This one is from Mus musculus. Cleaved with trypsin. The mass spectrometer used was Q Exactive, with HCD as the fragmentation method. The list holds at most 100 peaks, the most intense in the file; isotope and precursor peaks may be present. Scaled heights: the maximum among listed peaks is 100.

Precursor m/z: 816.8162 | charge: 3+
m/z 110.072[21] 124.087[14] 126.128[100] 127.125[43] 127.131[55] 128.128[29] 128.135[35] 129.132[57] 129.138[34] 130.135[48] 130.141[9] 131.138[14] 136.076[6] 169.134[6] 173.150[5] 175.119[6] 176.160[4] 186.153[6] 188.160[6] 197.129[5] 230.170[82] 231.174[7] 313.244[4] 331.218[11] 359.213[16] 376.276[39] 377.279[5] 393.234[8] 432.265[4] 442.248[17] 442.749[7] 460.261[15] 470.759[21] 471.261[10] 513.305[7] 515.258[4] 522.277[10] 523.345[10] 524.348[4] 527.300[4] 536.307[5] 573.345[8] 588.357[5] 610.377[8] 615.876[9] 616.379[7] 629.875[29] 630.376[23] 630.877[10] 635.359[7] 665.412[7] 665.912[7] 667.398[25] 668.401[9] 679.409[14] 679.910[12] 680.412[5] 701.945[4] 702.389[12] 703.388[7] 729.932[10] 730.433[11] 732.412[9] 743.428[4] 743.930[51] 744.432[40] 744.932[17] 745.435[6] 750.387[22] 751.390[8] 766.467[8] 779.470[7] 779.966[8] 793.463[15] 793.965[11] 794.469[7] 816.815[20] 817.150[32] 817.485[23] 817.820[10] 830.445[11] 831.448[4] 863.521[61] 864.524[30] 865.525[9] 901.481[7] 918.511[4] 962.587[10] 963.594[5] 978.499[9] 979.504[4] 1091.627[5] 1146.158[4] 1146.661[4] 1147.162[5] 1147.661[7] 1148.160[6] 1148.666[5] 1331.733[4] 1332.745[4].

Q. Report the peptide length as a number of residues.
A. The peptide has 16 residues.

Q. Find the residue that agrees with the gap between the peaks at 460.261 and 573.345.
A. Difference 113.084, in line with leucine or isoleucine (L/I) (residue mass 113.084).

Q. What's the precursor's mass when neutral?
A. The expression (m/z − 1.00728) × 3 evaluates to 2447.427 Da.

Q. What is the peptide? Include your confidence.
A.
1) [TMT6plex]-ETLEQAK[TMT6plex]VEVPVGSFK[TMT6plex] (0.99)

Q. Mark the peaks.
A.
126.128,reporter
127.125,reporter
127.131,reporter
128.128,reporter
128.135,reporter
129.132,reporter
129.138,reporter
130.135,reporter
130.141,reporter
131.138,reporter
169.134,internal VP-CO
197.129,internal VP
230.170,cleaved tag
231.174,cleaved tag M+1
331.218,a1
359.213,b1
376.276,y1
377.279,y1 M+1
432.265,y6++
442.248,b2-H2O
460.261,b2
523.345,y2
524.348,y2 M+1
573.345,b3
610.377,y3
629.875,b7++
630.376,b7++ M+1
630.877,b7++ M+2
667.398,y4
668.401,y4 M+1
679.409,b8++
679.910,b8++ M+1
680.412,b8++ M+2
702.389,b4
703.388,b4 M+1
743.930,b9++
744.432,b9++ M+1
744.932,b9++ M+2
745.435,b9++ M+3
766.467,y5
793.463,b10++
793.965,b10++ M+1
794.469,b10++ M+2
816.815,parent+++
817.150,parent+++ M+1
817.485,parent+++ M+2
817.820,parent+++ M+3
830.445,b5
831.448,b5 M+1
863.521,y6
864.524,y6 M+1
865.525,y6 M+2
901.481,b6
962.587,y7
963.594,y7 M+1
1091.627,y8

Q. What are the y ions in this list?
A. y1, y2, y3, y4, y5, y6, y7 and y8.

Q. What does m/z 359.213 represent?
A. m/z 359.213 is due to b1, that is, the first residue (E), charge 1+.

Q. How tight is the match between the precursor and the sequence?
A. Since the calculated m/z is 816.8154, the error works out to +1.0 ppm.

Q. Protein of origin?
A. Plectin (Plec, Q9QXS1), residues 3376 to 3391.